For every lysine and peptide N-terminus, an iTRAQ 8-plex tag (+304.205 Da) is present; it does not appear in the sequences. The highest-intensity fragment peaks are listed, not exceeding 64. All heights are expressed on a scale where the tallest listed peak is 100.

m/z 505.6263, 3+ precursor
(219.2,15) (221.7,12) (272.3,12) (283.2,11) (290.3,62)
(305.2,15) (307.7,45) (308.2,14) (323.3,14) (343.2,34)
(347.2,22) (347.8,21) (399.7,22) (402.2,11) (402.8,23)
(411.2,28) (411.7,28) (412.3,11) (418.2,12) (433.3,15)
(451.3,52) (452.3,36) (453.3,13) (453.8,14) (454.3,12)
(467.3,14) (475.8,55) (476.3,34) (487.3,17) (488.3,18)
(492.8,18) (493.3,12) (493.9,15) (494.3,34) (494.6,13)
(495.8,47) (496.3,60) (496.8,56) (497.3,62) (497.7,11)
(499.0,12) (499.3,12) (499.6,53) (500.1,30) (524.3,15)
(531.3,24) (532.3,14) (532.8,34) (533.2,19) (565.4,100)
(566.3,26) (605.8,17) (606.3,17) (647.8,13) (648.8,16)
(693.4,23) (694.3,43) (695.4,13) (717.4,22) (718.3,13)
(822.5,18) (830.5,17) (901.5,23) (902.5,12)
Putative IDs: {"FLEQQNK": 0.90}
PTMs: only the fixed ones | Precursor mass error: -9.4 ppm | Share of listed intensity explained: 29% | Measured neutral mass: 1513.857 Da
Marked peaks:
565.4,y2 or b2
475.8,y5++ or b5++
499.6,parent-H2O+++
451.3,y1
694.3,b3
532.8,b6++ or y6++
411.2,y4++
693.4,y3
347.2,y3++
822.5,b4
433.3,y1-H2O
695.4,b3 M+1
283.2,y2++ or b2++

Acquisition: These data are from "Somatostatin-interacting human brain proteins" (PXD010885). Sample species: Homo sapiens. Experimental condition: material: brain frontal lobe extract; clinical group: non-dementia postmortem; extract: streptavidin affinity capture eluate with biotinylated somatostatin peptide baits; mixed baits: SST28, SST14, SST14Δ7–10 control. The protein sample was treated with trypsin for digestion. The measurements used Orbitrap Fusion ETD as the mass spectrometer and CID for fragmentation. MS2 resolution: low (0.5 m/z tolerance).